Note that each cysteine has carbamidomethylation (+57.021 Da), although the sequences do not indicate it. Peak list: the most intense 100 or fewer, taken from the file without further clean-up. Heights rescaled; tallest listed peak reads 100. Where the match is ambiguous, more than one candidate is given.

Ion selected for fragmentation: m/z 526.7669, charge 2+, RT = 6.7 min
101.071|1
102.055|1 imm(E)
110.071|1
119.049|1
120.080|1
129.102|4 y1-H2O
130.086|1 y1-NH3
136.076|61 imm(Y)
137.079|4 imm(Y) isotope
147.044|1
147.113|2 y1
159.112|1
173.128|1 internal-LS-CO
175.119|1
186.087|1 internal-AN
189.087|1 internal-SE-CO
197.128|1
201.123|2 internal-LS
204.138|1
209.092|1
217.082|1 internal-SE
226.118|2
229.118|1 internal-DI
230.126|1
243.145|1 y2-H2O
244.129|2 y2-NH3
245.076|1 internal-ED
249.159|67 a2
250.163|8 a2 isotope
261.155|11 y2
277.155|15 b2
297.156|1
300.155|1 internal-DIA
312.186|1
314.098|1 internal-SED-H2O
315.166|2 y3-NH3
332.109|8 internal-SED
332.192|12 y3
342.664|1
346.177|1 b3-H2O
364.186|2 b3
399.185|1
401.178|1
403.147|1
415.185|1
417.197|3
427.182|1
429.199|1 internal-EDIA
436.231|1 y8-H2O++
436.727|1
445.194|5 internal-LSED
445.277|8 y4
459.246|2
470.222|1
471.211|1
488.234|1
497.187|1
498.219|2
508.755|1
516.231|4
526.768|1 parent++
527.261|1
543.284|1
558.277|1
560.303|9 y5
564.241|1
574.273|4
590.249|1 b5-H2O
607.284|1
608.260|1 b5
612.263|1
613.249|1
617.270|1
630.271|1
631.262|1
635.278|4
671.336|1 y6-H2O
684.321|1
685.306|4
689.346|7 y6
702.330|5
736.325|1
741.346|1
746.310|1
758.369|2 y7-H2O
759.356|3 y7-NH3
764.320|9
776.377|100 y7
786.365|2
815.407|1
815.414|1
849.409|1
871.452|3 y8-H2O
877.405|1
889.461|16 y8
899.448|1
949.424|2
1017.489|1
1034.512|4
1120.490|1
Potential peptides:
  YLSEDIANK - 99%
Modified residues: none | Theoretical neutral mass: 1051.5186 Da | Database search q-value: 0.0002 | Residues the ladder does not order: none
Apparently also in the isolation window: ERDYAEIQDFHR (3+), giving y1 175.12, b3 401.18, y3 459.25, b4 564.24, y4 574.27, b5 635.28, y5 702.33, b6 764.32, y6 815.41, b7 877.41, b9 1120.49

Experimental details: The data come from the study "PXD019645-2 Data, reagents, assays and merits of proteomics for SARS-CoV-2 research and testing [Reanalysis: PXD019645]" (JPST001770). Proteins were digested with trypsin. Instrument for these spectra: Orbitrap Fusion Lumos.